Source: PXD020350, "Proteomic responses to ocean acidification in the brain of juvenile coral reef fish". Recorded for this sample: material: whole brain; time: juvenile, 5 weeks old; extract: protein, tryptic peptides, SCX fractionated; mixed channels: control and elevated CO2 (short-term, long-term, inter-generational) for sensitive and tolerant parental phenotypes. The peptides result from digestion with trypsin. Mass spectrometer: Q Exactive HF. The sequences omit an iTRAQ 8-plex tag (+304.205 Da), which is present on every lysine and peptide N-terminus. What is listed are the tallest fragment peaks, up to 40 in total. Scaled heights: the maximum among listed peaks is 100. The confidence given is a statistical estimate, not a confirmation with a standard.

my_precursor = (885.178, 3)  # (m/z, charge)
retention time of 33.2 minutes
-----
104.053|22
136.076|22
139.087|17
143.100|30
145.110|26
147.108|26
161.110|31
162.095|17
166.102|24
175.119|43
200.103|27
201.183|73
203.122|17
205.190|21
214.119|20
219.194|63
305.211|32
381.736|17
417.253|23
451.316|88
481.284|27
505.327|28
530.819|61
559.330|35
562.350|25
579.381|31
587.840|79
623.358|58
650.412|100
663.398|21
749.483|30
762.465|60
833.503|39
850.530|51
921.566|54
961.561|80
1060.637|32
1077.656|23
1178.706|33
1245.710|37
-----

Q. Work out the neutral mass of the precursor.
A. 2652.512 Da, i.e. (m/z − 1.00728) × 3.

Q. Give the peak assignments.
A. [(451.316, "y1 +K"), (579.381, "y2 +Q"), (650.412, "y3 +A"), (749.483, "y4 +V"), (850.530, "y5 +T"), (921.566, "y6 +A"), (1077.656, "y8 +GV"), (1178.706, "y9 +T"), (505.327, "b2 +TV"), (663.398, "b4 +TG"), (762.465, "b5 +V"), (833.503, "b6 +A"), (961.561, "b7 +Q"), (1060.637, "b8 +V"), (1245.710, "b11 +GGA"), (562.350, "y2-NH3"), (417.253, "y5-NH3 2+"), (530.819, "y8-NH3 2+"), (200.103, "int AQ"), (214.119, "int VGG"), (104.053, "imm M"), (305.211, "whole tag")]

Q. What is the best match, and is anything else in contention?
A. TVTGVAQVGGAMVTGVATVAQK - near certain

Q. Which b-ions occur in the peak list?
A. b2, b4, b5, b6, b7, b8 and b11.

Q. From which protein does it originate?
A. Synuclein alpha (A0A3Q1FHS4), residues 55 to 76.

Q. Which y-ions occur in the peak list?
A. y1, y2, y3, y4, y5, y6, y8 and y9.

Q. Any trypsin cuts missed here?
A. No site was missed.